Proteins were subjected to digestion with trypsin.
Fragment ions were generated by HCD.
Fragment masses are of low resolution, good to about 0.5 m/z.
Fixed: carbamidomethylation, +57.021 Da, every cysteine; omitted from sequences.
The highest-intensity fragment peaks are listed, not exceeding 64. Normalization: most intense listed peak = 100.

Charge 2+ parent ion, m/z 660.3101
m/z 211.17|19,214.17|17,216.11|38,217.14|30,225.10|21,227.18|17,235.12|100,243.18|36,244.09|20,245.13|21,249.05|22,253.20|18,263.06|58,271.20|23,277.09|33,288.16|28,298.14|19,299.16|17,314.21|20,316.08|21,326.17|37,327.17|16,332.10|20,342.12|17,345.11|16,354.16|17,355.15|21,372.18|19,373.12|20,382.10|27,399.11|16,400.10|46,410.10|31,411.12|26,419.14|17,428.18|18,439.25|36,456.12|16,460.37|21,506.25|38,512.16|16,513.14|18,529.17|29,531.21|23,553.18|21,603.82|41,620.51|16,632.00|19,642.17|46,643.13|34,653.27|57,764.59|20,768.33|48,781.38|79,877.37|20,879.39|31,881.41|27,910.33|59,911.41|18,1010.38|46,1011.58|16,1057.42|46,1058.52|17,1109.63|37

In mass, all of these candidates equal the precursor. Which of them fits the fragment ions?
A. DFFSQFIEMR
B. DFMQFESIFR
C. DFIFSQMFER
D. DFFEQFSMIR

The answer is DFFEQFSMIR, option D. The b and y ions that match come to 6 for A, 5 for B, 4 for C and 12 for D.

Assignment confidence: 99%
Annotated peaks: 235.12: a2 | 245.13: b2-H2O | 263.06: b2 | 288.16: y2 | 382.10: a3 | 410.10: b3 | 419.14: y3 | 506.25: y4 | 529.17: y8++ | 653.27: y5 | 781.38: y6 | 910.33: y7 | 911.41: y7 isotope | 1057.42: y8 | 1058.52: y8 isotope